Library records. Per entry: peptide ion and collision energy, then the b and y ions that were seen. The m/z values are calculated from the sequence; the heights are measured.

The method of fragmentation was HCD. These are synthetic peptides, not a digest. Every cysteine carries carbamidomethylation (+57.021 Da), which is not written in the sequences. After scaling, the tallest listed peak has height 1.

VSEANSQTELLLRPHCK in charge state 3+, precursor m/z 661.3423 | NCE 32
147.113|0.22 y1
187.108|0.47 b2
307.143|0.45 y2
316.150|0.10 b3
518.808|0.14 y8++
541.255|0.49 y4
583.329|0.12 y9++
633.853|0.45 y10++
697.356|0.37 y5
697.882|0.25 y11++
741.398|0.75 y12++
798.420|0.84 y13++
810.440|0.33 y6
833.938|0.92 y14++
898.460|0.76 y15++
923.524|0.41 y7
941.976|1.00 y16++
1036.608|0.41 y8
1165.651|0.24 y9
1266.699|0.35 y10

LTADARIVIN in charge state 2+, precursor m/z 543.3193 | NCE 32
215.139|0.27 b2
401.203|0.07 b4
472.240|0.07 b5
614.398|0.41 y5
685.436|0.50 y6
800.462|0.54 y7
871.500|1.00 y8
972.547|0.31 y9

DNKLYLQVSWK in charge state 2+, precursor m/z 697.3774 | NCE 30
147.113|0.18 y1
230.077|0.09 b2
333.192|0.17 y2
358.172|0.13 b3
420.224|0.28 y3
471.256|0.37 b4
519.293|0.19 y4
582.842|0.24 y9++
634.320|0.10 b5
639.864|0.18 y10++
647.351|0.15 y5
747.404|0.04 b6
760.435|0.34 y6
875.462|0.03 b7
923.499|1.00 y7
974.531|0.04 b8
1036.583|0.66 y8
1061.563|0.04 b9
1164.678|0.05 y9

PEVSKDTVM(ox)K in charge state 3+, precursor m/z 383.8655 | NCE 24
147.113|0.22 y1
227.103|0.78 b2
247.636|0.04 y4++
271.153|0.13 b5++
294.148|0.35 y2
305.149|0.04 y5++
326.171|0.29 b3
328.666|0.63 b6++
369.197|0.15 y6++
379.190|0.16 b7++
393.217|0.31 y3
412.713|0.47 y7++
413.203|0.35 b4
428.724|0.08 b8++
462.247|1.00 y8++
494.264|0.51 y4
502.242|0.08 b9++
526.768|0.94 y9++
609.291|0.54 y5
656.325|0.03 b6
737.386|0.07 y6
757.373|0.01 b7
824.418|0.26 y7
856.441|0.04 b8

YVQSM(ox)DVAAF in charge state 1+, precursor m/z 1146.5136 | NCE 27
263.139|0.17 b2
391.198|0.48 b3
478.230|0.19 b4
625.265|0.16 b5
669.291|0.07 y6
740.292|1.00 b6
756.323|0.09 y7
839.360|0.61 b7
884.382|0.08 y8
910.398|0.54 b8
981.435|0.41 b9